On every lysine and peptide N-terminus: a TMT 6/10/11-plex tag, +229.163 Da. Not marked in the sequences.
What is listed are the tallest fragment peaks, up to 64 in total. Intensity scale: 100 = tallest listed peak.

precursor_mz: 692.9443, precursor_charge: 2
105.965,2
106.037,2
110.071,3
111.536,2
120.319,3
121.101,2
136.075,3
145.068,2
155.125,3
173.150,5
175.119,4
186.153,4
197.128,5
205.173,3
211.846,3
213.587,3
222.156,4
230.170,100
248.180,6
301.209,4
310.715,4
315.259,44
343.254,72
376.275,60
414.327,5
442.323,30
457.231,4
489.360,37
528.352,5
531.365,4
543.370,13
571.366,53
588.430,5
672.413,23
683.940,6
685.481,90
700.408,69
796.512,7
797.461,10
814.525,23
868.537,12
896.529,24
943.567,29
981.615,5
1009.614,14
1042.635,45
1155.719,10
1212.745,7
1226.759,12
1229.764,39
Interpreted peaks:
y(1) 376.275
y(2) 489.360
y(3) 588.430
y(4) 685.481
y(5) 814.525
y(6) 943.567
y(7) 1042.635
b(1) 343.254
b(2) 442.323
b(3) 571.366
b(4) 700.408
b(5) 797.461
b(6) 896.529
b(7) 1009.614
y(5)-H2O 796.512
a(1) 315.259
a(2) 414.327
a(3) 543.370
a(4) 672.413
a(6) 868.537
a(7) 981.615
precursor-H2O²⁺ 683.940
int PV 197.128
intact tag 230.170
Putative peptide: IVEEPVLK (confidence 0.99)
Mods: only the fixed ones; Monoisotopic mass: 1383.8743 Da; Cleavages seen: 7 of 7; Taxon: Canis lupus; Measured neutral mass: 1383.874 Da; Residues whose order the peaks leave open: none

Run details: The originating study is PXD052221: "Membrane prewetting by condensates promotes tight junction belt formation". The sample was taken from Canis lupus familiaris. Sample details: strain: MDCK-II. Digestion: trypsin. The instrument was Orbitrap Fusion Lumos.